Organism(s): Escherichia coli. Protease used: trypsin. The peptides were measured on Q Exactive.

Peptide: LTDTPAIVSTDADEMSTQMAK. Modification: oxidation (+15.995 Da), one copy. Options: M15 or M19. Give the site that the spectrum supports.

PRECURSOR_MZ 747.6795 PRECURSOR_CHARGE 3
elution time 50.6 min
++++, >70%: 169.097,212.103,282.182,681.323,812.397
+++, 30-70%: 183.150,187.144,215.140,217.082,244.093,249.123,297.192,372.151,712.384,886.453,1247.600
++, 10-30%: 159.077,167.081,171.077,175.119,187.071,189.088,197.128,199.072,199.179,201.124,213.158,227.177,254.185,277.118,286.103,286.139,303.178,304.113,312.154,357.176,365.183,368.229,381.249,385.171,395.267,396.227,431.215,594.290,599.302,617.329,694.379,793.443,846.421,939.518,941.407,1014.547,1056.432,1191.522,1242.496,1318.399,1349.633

With the modification at M19, the peptide reads LTDTPAIVSTDADEMSTQM(ox)AK. Placement on M19 fits y3 at 365.183, y5 at 594.290 and y6 at 681.323; placement on M15 does not.

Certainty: 0.99
What each peak is:
m/z 187.14: a2
m/z 197.13: b2-H2O
m/z 201.12: y2-NH3
m/z 215.14: b2
m/z 282.18: internal PAI
m/z 286.10: internal STD-H2O
m/z 304.11: internal STD
m/z 312.15: b3-H2O
m/z 365.18: y3
m/z 381.25: internal PAIV
m/z 385.17: internal DTPA
m/z 431.22: b4
m/z 594.29: y5
m/z 599.30: b6
m/z 617.33: y6-CH4SO
m/z 681.32: y6
m/z 694.38: b7-H2O
m/z 712.38: b7
m/z 793.44: b8-H2O
m/z 941.41: y8
m/z 1056.43: y9
m/z 1242.50: y11